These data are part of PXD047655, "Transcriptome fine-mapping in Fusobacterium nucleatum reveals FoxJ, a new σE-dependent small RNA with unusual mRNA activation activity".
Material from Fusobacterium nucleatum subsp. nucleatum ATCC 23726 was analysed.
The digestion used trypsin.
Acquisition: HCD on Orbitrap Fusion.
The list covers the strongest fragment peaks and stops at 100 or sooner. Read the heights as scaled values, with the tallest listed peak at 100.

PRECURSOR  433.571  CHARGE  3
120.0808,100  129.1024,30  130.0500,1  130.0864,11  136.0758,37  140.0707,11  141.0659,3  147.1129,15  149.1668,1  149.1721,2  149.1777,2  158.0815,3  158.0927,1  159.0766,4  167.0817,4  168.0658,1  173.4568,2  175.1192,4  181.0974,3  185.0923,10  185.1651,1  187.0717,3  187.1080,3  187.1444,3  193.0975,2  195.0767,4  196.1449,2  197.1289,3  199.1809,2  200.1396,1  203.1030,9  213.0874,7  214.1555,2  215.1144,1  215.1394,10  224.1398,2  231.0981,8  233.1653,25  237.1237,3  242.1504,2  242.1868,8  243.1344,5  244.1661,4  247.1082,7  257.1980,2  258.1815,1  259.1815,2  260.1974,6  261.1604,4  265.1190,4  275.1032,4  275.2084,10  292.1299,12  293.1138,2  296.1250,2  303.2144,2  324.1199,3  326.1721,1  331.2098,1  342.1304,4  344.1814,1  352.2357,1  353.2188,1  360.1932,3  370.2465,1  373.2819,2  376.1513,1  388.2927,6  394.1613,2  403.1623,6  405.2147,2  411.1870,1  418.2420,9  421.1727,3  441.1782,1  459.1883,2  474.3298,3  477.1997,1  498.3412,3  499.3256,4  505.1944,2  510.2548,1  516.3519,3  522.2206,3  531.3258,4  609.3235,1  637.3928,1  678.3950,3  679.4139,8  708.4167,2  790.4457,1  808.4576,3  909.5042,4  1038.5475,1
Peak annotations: y1 +K (147.1129), y2 +K (275.2084), y3 +L (388.2927), y4 +Q (516.3519), y5 +Y (679.4139), y6 +E (808.4576), y7 +T (909.5042), y8 +E (1038.5475), b2 +FL (261.1604), y1-H2O (129.1024), y1-NH3 (130.0864), y2-H2O (257.1980), y2-NH3 (258.1815), y4-H2O (498.3412), y4-NH3 (499.3256), y6-H2O (790.4457), a2 (233.1653), int(ET-CO) (203.1030), int(ET-H2O) (213.0874), int(QL-CO) (214.1555), int(LE-CO) (215.1394), int(ET) (231.0981), int(QL) (242.1504), int(LK) (242.1868), int(LE) (243.1344), int(EY-CO) (265.1190), int(EY-H2O) (275.1032), int(YQ) (292.1299), int(EY) (293.1138), int(LET-H2O) (326.1721), int(LET) (344.1814), int(QLK) (370.2465), int(TEY-H2O) (376.1513), int(TEY) (394.1613), int(EYQ-H2O) (403.1623), int(YQL) (405.2147), int(EYQ) (421.1727), int(TEYQ) (522.2206), imm. F (120.0808), imm. Y (136.0758)
Rank 1: FLETEYQLKK - 99%
Calculated mass: 1297.6918 Da
Bonds covered: 8 of 9
Source protein: Uncharacterized protein (HMPREF0397_0383, D5RAZ8)
Protein positions: 6-15
Organism: Fusobacterium nucleatum
Measured neutral mass: 1297.691 Da
Residues the ladder does not order: F1-L2